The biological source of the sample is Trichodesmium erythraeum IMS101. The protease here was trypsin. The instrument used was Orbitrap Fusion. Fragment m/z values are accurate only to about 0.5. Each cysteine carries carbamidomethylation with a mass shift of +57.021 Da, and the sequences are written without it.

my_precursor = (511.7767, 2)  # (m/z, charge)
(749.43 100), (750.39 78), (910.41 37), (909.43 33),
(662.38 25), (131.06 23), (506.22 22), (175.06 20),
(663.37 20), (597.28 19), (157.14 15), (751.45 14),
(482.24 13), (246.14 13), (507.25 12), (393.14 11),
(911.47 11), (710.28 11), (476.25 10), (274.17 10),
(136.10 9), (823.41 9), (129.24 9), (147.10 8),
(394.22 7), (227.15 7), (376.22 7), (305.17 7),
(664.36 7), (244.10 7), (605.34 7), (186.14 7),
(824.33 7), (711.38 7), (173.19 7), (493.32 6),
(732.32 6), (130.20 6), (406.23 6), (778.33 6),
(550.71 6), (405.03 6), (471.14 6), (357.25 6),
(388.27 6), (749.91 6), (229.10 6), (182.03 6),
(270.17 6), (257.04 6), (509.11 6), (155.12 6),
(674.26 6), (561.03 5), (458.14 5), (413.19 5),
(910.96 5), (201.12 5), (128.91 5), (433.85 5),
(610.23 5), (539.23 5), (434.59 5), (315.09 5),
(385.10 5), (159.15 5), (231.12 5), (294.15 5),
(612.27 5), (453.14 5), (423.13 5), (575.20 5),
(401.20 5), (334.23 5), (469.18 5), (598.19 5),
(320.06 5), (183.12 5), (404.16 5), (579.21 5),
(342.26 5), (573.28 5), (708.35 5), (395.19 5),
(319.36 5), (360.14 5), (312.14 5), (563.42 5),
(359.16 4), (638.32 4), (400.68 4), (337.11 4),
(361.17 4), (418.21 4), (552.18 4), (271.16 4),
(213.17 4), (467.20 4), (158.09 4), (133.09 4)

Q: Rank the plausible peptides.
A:
1. ICSGVIFAR	0.99

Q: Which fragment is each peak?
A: y7+ (749.43), y8+ (909.43), y6+ (662.38), y4+ (506.22), y1+ (175.06), y1-H2O+ (157.14), y2+ or a2+ (246.14), y3+ (393.14), b2+ (274.17), y3-NH3+ (376.22), y5+ (605.34), y2-NH3+ (229.10), b6-H2O+ (612.27), b4+ (418.21)